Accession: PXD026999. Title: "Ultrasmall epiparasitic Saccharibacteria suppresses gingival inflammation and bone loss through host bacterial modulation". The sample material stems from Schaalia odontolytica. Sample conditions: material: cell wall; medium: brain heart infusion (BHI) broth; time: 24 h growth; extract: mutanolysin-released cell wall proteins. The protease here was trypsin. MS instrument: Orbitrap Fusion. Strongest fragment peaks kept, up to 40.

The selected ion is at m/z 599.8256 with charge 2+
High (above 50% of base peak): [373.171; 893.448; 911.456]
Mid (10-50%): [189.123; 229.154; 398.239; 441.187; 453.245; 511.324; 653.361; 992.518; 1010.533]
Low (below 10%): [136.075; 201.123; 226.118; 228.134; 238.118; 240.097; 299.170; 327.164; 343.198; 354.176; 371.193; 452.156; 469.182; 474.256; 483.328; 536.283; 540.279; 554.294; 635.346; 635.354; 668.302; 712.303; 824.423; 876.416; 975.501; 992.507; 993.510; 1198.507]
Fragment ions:
189.123: y2 +VA
226.118: b3 +GPA
354.176: b5 +GA
453.245: b6 +V
554.294: b7 +T
653.361: b8 +V
824.423: b10 +GN
911.456: b11 +S
1010.533: b12 +V
536.283: b7-H2O
635.354: b8-H2O
893.448: b11-H2O
992.518: b12-H2O
201.123: int. VT
228.134: int. GAV
299.170: int. AGAV
Assignment: GPAGAVTVGNSVVA (very strong, 99%)
Mods: none | Calculated monoisotopic mass: 1197.6354 Da | Intensity explained: 60% | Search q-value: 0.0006 | Peptide ends: one end was not made by the enzyme